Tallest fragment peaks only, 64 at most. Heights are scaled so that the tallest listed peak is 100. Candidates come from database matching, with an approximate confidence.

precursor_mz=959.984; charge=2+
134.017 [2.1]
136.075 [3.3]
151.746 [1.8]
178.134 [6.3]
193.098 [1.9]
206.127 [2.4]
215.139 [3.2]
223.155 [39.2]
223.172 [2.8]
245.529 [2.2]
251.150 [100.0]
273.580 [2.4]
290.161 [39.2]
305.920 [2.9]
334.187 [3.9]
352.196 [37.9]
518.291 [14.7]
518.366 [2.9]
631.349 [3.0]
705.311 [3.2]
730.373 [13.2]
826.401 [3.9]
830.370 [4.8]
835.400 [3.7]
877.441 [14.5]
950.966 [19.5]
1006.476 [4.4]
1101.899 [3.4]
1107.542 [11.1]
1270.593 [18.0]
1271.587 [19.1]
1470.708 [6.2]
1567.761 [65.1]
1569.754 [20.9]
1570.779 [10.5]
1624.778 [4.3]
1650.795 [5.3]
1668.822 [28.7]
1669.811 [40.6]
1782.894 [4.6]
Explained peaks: y4 at 518.291, y6 +PD at 730.373, y7 +F at 877.441, y8 +E at 1006.476, y9 +T at 1107.542, y10 +Y at 1270.593, y12 +SI at 1470.708, y13 +P at 1567.761, y14 +T at 1668.822, b2 +HL at 251.150, b3 +T at 352.196, y14-H2O at 1650.795, y14-NH3 2+ at 826.401, b3-H2O at 334.187, b6-H2O at 631.349, a2 at 223.155, precursor-H2O 2+ at 950.966, internal LT at 215.139, imm. Y at 136.075, y10 iso1 at 1271.587, y14 iso1 at 1669.811
First choice: HLTPSIYTEFPDETLR (confident, 99%)
Mods: none | Formula: C87H131N21O28 | Matched intensity: 79% | Backbone bonds with an ion: 9 of 15 | Protein match: Integrator complex subunit 3 (INTS3, Q68E01)

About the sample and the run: Source organism: Homo sapiens. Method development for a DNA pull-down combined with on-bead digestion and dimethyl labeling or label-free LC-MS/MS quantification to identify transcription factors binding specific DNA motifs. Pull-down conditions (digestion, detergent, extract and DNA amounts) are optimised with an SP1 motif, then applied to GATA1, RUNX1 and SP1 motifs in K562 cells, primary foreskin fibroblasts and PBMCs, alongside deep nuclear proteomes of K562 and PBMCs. Precursors were fragmented using HCD.